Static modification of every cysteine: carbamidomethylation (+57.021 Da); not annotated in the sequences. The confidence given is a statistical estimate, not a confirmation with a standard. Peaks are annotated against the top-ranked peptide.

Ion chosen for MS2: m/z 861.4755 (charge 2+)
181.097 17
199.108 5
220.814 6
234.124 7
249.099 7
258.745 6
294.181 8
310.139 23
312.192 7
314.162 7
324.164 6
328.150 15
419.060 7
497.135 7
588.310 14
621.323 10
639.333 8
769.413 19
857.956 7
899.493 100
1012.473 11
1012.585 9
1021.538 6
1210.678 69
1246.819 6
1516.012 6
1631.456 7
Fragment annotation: 588.310 -> y6 | 899.493 -> y9 +PTI | 1012.585 -> y10 +I | 1210.678 -> y12 +PT | 769.413 -> y15^2 +PTE | 181.097 -> int. PT-18 | 199.108 -> int. PT | 294.181 -> int. IPT-18 | 310.139 -> int. PTE-18 | 312.192 -> int. IPT | 328.150 -> int. PTE | 639.333 -> int. PTEPTI
Proposed sequence: AIPTEPTIPTIPSAASR, probability 0.90
Modifications: none
Mass error: +0.3 ppm
Intensity explained: 73%
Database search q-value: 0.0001
Species: Chaetomium thermophilum
Stretches of unproven order: A1-I2, P3-E5, P6-T7, P9-I11, P12-R17

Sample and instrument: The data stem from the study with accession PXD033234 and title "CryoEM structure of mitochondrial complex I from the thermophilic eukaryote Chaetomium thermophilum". Origin (species): Thermochaetoides thermophila. Sample conditions: material: purified mitochondrial complex I. Protease for the digest: trypsin. Spectra from Orbitrap Fusion Lumos, fragmentation method HCD.